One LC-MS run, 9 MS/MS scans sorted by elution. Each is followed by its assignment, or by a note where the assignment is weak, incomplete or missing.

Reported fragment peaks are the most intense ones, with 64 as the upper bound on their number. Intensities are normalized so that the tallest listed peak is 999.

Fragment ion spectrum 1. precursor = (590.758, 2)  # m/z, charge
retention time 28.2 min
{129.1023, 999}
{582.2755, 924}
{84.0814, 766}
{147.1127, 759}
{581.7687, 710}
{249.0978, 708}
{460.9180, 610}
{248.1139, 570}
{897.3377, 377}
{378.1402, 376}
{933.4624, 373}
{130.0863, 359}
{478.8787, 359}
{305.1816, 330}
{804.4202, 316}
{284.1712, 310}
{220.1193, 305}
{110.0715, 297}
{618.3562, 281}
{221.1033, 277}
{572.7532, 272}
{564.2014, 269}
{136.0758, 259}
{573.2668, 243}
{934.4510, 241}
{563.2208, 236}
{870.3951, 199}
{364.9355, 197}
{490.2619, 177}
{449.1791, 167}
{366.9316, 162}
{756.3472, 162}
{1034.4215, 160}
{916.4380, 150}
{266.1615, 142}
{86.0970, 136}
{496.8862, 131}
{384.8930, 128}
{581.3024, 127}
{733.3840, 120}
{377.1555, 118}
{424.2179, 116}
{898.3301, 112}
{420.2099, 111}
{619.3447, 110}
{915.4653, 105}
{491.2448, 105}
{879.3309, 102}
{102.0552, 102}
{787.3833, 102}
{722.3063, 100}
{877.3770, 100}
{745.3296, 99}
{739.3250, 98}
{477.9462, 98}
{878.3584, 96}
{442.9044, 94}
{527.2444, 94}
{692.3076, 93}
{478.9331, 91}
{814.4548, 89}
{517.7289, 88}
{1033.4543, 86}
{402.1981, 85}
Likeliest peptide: ETDITEADHK + a sodium ion in place of a proton (+21.982 Da) (site open) - 25% / another sequence or form - 75%
Peak assignments:
129.1023 → y(1)-18
84.0814 → Imm-K-17
147.1127 → y(1)
897.3377 → b(8)
130.0863 → y(1)-17
284.1712 → y(2)
110.0715 → Imm-H
266.1615 → y(2)-18
86.0970 → Imm-L/I
879.3309 → b(8)-18
102.0552 → a(1)
722.3063 → y(6)
1033.4543 → y(9)-18

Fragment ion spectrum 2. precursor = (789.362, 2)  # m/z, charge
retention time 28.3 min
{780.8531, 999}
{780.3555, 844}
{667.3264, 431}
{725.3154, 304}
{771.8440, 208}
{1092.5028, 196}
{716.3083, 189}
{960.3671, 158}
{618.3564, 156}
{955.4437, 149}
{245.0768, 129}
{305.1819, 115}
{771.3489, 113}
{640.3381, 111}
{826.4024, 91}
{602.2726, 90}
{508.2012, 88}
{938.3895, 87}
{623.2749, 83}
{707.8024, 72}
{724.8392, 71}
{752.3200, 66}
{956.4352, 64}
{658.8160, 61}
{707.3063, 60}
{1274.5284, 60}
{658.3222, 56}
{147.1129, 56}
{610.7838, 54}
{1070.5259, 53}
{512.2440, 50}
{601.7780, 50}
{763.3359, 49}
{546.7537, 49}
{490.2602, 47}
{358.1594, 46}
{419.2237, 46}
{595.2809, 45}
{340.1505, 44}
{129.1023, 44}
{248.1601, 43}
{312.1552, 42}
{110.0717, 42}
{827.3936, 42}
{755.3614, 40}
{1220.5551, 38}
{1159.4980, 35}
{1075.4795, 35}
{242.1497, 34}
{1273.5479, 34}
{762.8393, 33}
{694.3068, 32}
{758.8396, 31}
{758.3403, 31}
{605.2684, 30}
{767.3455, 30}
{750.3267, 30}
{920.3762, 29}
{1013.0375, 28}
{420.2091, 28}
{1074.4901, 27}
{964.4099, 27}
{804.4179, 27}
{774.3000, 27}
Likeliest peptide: EDIQHEADKANGTK with a sodium ion in place of a proton (+21.982 Da) (unlocalised) - 90%
Peak assignments:
780.8531 → precursor-17^2
780.3555 → precursor-18^2
667.3264 → y(12)^2
1092.5028 → y(10)
716.3083 → b(13)^2
960.3671 → b(8)
618.3564 → y(6)
955.4437 → y(9)
245.0768 → b(2)
305.1819 → y(3)
826.4024 → y(8)
602.2726 → y(11)-17^2
623.2749 → b(5)
707.8024 → b(13)-18^2 13C
724.8392 → y(13)^2
752.3200 → b(6)
658.8160 → y(12)-17^2
707.3063 → b(13)-18^2
658.3222 → y(12)-18^2
147.1129 → y(1)
610.7838 → y(11)^2
601.7780 → y(11)-18^2
546.7537 → y(10)^2
490.2602 → y(5)
358.1594 → b(3)
419.2237 → y(4)
595.2809 → a(5)
340.1505 → b(3)-18
129.1023 → y(1)-18
248.1601 → y(2)
110.0717 → Imm-H
755.3614 → y(7)
1220.5551 → y(11)
1159.4980 → b(10)
1075.4795 → y(10)-17
242.1497 → IQ internal
1273.5479 → b(11)
605.2684 → b(5)-18
1074.4901 → y(10)-18

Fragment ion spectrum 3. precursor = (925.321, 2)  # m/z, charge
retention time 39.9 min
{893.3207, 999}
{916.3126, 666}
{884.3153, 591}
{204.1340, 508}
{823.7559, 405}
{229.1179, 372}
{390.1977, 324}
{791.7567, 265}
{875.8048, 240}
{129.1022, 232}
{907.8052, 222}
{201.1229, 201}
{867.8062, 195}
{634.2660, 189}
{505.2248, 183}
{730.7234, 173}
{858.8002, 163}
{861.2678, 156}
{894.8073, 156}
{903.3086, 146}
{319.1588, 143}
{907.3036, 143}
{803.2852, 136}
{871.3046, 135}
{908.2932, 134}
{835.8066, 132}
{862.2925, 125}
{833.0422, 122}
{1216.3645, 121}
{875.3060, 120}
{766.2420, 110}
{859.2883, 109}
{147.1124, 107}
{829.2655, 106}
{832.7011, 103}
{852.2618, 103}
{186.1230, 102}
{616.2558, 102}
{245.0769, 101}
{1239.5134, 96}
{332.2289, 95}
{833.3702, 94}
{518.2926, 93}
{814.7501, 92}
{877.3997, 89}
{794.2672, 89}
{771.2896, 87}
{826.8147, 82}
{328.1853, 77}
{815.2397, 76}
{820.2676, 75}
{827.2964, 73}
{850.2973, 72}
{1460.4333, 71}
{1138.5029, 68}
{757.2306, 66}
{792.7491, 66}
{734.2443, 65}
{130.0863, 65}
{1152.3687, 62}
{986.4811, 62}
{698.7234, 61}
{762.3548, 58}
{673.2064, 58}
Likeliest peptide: DEGQAEATNM(ox)DEDADGK with a calcium ion in place of two protons (+37.947 Da); the site is not settled - 90%
Peak assignments:
893.3207 → precursor-64^2
916.3126 → precursor-18^2
204.1340 → y(2)
390.1977 → y(4)
129.1022 → y(1)-18
867.8062 → y(16)^2
634.2660 → y(6)
505.2248 → y(5)
858.8002 → y(16)-18^2
319.1588 → y(3)
803.2852 → y(15)^2
835.8066 → y(16)-64^2
1216.3645 → b(11)
859.2883 → y(16)-17^2
147.1124 → y(1)
186.1230 → y(2)-18
616.2558 → y(6)-18
245.0769 → b(2)
771.2896 → y(15)-64^2
1460.4333 → b(13)
130.0863 → y(1)-17
1152.3687 → b(11)-64

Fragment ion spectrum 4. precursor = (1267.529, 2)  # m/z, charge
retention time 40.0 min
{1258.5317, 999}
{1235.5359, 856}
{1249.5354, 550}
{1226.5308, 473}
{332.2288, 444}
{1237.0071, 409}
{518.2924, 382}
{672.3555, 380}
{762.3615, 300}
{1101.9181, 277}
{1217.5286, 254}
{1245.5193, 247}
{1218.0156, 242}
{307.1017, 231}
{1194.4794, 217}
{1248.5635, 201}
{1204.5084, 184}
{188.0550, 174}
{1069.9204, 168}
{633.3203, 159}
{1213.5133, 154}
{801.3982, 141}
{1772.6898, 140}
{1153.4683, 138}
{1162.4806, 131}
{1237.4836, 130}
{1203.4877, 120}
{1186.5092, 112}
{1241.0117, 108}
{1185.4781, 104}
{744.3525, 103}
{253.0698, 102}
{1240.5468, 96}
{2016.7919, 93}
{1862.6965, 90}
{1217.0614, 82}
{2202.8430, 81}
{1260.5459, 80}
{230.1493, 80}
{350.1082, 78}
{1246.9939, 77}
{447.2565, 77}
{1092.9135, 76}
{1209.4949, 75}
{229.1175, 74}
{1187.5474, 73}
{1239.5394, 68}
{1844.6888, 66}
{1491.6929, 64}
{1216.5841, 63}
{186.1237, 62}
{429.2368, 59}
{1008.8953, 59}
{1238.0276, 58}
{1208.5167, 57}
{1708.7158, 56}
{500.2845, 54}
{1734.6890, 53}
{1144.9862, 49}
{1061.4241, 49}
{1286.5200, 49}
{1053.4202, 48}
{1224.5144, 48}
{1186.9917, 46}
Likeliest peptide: VEVTKDEGQAEATNM(ox)DEDADGKK, carrying a calcium ion in place of two protons (+37.947 Da) at an undetermined site - 90%
Peak assignments:
1258.5317 → precursor-18^2
1235.5359 → precursor-64^2
332.2288 → y(3)
518.2924 → y(5)
672.3555 → b(6)
762.3615 → y(7)
1101.9181 → b(20)^2
1218.0156 → y(22)^2
1194.4794 → b(22)^2
633.3203 → y(6)
801.3982 → b(7)
1772.6898 → b(16)
1153.4683 → y(21)^2
1185.4781 → b(22)-18^2
744.3525 → y(7)-18
1240.5468 → y(11) 13C
2016.7919 → b(18)
1862.6965 → y(17)
2202.8430 → b(20)
230.1493 → TK internal
447.2565 → y(4)
1092.9135 → b(20)-18^2
1209.4949 → y(22)-17^2
229.1175 → b(2)
1239.5394 → y(11)
1844.6888 → y(17)-18
186.1237 → GK internal
429.2368 → b(4)
1008.8953 → b(18)^2
500.2845 → y(5)-18
1053.4202 → y(19)^2
1224.5144 → b(11)

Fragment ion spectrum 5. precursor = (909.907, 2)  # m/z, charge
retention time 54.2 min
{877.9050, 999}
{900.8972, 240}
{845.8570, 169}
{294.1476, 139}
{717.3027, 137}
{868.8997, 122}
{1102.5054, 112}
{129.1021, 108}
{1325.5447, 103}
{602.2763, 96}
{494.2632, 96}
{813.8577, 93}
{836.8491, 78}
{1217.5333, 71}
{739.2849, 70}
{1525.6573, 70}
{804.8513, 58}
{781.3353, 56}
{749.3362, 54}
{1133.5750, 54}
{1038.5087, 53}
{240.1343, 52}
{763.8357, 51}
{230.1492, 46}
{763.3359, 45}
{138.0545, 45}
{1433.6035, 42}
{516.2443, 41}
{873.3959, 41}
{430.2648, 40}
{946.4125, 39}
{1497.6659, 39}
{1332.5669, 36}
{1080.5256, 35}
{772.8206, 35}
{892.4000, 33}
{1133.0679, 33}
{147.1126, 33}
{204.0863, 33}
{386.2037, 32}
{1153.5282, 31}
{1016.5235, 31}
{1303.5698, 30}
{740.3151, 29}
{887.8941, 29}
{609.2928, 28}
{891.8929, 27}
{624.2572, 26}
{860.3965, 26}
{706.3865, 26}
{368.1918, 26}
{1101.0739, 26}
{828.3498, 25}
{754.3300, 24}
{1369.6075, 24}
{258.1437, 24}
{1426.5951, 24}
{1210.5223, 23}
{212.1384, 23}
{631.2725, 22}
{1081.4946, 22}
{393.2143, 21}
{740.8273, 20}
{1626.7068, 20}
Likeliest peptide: KEQTDDGVSVEDTVM(ox)K, carrying a sodium ion in place of a proton (+21.982 Da) at an undetermined site - 90%
Peak assignments:
877.9050 → precursor-64^2
900.8972 → precursor-18^2
845.8570 → y(15)^2
294.1476 → y(2)
717.3027 → b(6)
1102.5054 → y(10)
129.1021 → y(1)-18
1325.5447 → b(12)
602.2763 → b(5)
494.2632 → y(4)
813.8577 → y(15)-64^2
836.8491 → b(15)^2
1217.5333 → y(11)
1525.6573 → b(14)
781.3353 → y(14)^2
749.3362 → y(14)-64^2
1038.5087 → y(10)-64
240.1343 → b(2)-18
763.8357 → b(14)^2 13C
230.1492 → a(2)
763.3359 → b(14)^2
1433.6035 → y(13)
873.3959 → b(8)
430.2648 → y(4)-64
946.4125 → y(8)
1497.6659 → a(14)
1332.5669 → y(12)
772.8206 → y(14)-17^2
147.1126 → y(1)
386.2037 → b(3)
1153.5282 → y(11)-64
609.2928 → y(5)
368.1918 → b(3)-18
754.3300 → b(14)-18^2
1369.6075 → y(13)-64
258.1437 → b(2)
1426.5951 → b(13)
1210.5223 → b(11)
393.2143 → y(3)
1626.7068 → y(15)-64

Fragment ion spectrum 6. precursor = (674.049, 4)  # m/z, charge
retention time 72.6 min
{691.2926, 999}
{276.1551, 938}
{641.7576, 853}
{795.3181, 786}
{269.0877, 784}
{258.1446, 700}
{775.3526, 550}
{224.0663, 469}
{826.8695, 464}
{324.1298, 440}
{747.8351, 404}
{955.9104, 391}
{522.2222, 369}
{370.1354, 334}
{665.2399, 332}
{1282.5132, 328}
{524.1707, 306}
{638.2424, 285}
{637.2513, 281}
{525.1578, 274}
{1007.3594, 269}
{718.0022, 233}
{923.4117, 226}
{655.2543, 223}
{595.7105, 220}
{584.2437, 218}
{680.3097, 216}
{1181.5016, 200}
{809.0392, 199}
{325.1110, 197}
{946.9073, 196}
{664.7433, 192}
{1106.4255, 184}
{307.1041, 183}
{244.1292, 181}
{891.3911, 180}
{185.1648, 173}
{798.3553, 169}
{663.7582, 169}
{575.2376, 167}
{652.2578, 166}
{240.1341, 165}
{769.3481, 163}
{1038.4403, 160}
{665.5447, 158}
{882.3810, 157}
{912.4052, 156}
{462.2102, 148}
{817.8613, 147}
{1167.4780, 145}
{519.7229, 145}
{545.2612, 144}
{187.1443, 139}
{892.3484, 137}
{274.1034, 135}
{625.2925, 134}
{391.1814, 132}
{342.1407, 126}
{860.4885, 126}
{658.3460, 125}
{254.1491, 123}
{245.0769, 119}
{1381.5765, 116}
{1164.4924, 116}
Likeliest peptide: D(-h2o)GNTGDIKEEGTLVDEDKGTDMDEK - 75% / DGNTGD(-h2o)IKEEGTLVDEDKGTDMDEK - 10% / another sequence or form - 15%
The doubt is over which residue is modified.
Peak assignments, taking the likeliest candidate:
691.2926 → y(12)^2
276.1551 → y(2)
641.7576 → y(11)^2
795.3181 → y(7)
269.0877 → b(3)
258.1446 → y(2)-18
775.3526 → y(21)^3
826.8695 → y(15)^2
747.8351 → y(13)^2
955.9104 → y(17)^2
522.2222 → y(4)
370.1354 → b(4)
1282.5132 → y(11)
524.1707 → b(6)-18
638.2424 → b(7)-17
637.2513 → y(5)
525.1578 → b(6)-17
718.0022 → y(19)^3
923.4117 → y(8)
584.2437 → y(10)^2
680.3097 → y(18)^3
1181.5016 → b(12)-18
809.0392 → y(22)^3
946.9073 → y(17)-18^2
244.1292 → DK internal
891.3911 → y(16)^2
798.3553 → y(14)^2
575.2376 → y(10)-18^2
1038.4403 → y(9)
882.3810 → y(16)-18^2
912.4052 → b(9)
462.2102 → y(8)^2
817.8613 → y(15)-18^2
1167.4780 → y(10)
519.7229 → y(9)^2
274.1034 → TGD internal
391.1814 → y(3)
342.1407 → a(4)
245.0769 → DE internal
1381.5765 → y(12)

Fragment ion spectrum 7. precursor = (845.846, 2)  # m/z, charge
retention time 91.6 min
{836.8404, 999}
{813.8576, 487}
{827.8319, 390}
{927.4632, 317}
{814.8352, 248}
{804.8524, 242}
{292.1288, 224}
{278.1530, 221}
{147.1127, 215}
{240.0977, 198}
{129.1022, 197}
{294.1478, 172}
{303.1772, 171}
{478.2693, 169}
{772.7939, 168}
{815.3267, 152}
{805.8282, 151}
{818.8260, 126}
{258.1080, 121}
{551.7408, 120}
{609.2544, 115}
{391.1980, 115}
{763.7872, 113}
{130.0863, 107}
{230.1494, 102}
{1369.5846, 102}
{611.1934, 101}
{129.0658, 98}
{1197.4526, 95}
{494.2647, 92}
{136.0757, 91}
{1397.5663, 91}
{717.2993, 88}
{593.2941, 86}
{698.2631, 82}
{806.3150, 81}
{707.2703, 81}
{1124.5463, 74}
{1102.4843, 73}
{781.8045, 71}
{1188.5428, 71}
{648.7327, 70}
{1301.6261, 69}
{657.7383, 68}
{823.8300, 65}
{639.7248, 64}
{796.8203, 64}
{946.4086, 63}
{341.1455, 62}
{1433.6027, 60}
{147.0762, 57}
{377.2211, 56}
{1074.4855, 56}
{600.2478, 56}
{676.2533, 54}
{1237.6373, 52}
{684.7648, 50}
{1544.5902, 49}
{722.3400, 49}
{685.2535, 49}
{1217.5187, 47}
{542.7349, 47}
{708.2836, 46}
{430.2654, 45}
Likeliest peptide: EQTDDGVSVEDTVMK + a potassium ion in place of a proton (+37.956 Da) (site open) - 90%
Peak assignments:
836.8404 → precursor-18^2
278.1530 → y(2)
147.1127 → y(1)
240.0977 → b(2)-18
129.1022 → y(1)-18
478.2693 → y(4)
258.1080 → b(2)
551.7408 → y(10)^2
609.2544 → y(11)^2
130.0863 → y(1)-17
717.2993 → y(13)^2
593.2941 → y(5)
1102.4843 → y(10)
946.4086 → y(8)
341.1455 → b(3)-18
1433.6027 → y(13)
377.2211 → y(3)
600.2478 → y(11)-18^2
1544.5902 → b(14)
1217.5187 → y(11)
542.7349 → y(10)-18^2
708.2836 → y(13)-18^2

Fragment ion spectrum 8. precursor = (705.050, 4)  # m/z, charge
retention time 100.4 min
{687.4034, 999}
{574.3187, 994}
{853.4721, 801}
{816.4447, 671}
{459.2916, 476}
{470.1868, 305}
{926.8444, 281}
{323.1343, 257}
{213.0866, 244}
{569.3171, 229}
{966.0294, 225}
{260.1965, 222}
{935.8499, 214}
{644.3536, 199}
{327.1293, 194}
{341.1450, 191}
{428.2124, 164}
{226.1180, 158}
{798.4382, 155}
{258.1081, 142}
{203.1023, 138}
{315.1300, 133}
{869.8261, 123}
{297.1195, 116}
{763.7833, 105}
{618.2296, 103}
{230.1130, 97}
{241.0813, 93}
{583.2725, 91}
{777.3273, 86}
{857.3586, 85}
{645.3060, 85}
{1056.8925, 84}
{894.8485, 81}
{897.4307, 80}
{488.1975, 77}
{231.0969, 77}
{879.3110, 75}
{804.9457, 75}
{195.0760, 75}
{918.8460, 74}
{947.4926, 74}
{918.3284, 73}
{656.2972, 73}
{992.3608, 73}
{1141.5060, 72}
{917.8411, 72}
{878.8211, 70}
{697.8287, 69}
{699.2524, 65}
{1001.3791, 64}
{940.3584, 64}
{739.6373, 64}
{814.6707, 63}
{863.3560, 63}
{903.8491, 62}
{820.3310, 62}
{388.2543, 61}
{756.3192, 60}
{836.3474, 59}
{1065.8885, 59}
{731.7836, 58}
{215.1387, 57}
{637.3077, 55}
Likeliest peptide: ETQELAKDEDM(ox)AEPDNMEIDAQIK with a potassium ion in place of a proton (+37.956 Da); the site is not settled - 85% / another sequence or form - 15%
Peak assignments:
687.4034 → y(6)
574.3187 → y(5)
816.4447 → y(7)
459.2916 → y(4)
470.1868 → b(4)-18
926.8444 → b(16)-18^2
213.0866 → b(2)-18
260.1965 → y(2)
935.8499 → b(16)^2
327.1293 → PDN internal
341.1450 → b(3)-18
428.2124 → IDAQ internal
798.4382 → y(7)-18
258.1081 → QE internal
203.1023 → a(2)
315.1300 → DAQ internal
869.8261 → b(15)-18^2
763.7833 → b(13)-18^2
230.1130 → TQ internal
583.2725 → b(5)-18
777.3273 → y(20)^3
1056.8925 → b(18)-18^2
897.4307 → b(8)-18
488.1975 → b(4)
231.0969 → b(2)
947.4926 → y(8)
992.3608 → b(17)-18^2
1141.5060 → b(10)-18
878.8211 → b(15)^2
1001.3791 → b(17)^2
739.6373 → y(19)^3
388.2543 → y(3)
756.3192 → y(13)^2
1065.8885 → b(18)^2
637.3077 → y(11)^2

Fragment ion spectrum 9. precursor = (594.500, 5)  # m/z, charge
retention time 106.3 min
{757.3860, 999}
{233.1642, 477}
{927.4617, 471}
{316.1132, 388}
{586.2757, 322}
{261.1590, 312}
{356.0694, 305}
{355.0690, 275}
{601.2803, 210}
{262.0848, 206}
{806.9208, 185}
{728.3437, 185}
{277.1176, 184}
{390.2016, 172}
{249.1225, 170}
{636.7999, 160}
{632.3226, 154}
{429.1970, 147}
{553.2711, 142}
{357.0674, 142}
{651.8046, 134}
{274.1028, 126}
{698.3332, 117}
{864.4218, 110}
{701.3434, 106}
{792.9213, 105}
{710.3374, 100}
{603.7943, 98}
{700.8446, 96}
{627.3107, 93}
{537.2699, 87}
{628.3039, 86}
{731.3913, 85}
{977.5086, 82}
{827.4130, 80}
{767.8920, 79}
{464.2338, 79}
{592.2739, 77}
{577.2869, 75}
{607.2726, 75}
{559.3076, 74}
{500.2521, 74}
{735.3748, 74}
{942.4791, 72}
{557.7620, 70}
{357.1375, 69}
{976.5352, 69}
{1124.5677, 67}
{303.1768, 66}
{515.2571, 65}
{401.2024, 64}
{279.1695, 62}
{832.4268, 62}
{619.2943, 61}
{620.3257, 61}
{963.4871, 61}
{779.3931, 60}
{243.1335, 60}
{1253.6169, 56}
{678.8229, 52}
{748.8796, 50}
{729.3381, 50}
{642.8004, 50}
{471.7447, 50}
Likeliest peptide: no reliable match

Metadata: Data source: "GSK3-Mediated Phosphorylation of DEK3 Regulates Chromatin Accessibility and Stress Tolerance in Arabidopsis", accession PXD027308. The sample was obtained from Arabidopsis thaliana. Conditions of this sample: material: seedling nuclei; time: 10 days old; genotype: DEK3 T313D-GFP (phospho-mimic); treatment: GFP immunoprecipitation; extract: anti-GFP pull-down of cross-linked nuclear extract. Proteolysis was carried out with trypsin. Measured on Q Exactive (HCD).